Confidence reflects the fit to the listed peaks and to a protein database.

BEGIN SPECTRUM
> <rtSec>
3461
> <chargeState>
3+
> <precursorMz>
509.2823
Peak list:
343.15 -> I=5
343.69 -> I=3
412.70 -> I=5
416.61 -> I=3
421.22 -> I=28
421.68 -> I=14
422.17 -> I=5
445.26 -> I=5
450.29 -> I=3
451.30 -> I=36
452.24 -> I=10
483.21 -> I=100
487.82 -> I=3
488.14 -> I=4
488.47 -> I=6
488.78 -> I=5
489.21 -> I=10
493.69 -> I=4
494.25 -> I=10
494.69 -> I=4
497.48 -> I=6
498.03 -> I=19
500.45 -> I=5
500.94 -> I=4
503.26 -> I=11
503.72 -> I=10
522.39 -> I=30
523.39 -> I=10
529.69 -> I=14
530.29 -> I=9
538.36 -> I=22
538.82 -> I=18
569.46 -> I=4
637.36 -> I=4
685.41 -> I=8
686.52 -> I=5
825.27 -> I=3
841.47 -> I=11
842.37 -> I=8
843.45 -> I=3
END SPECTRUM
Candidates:
* [TMTpro]-AFNGM[Oxidation]YAK[TMTpro] - 99%
PTMs: a TMTpro tag on the N-terminus, oxidation on M5 and a TMTpro tag on K8 | Molecular formula: C57[13C]14H110N12[15N]4O18S | Error: -0.3 ppm | Bonds covered: 4 of 7 | Species: Streptomyces formicae | Observed mass: 1524.825 Da | Order not shown by the fragments: A1-N3, G4-M5
Peaks accounted for: {"451.30": "y_1", "522.39": "y_2", "421.22": "b_5^2", "538.36": "b_7^2", "841.47": "b_5", "452.24": "y_1+i", "685.41": "y_3", "445.26": "y_5^2", "637.36": "b_3"}

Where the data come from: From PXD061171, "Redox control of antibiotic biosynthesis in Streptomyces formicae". Organism of origin: Streptomyces formicae. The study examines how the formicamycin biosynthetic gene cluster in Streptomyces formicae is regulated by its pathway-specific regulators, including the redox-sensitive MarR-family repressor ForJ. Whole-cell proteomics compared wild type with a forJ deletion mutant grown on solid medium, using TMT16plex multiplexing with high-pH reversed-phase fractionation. The sample: material: whole-cell biomass; medium: SFM agar; time: 5 days growth. The digesting enzyme was trypsin. Setup: Orbitrap Eclipse, CID. Low-resolution MS/MS; allow 0.5 m/z on fragment masses.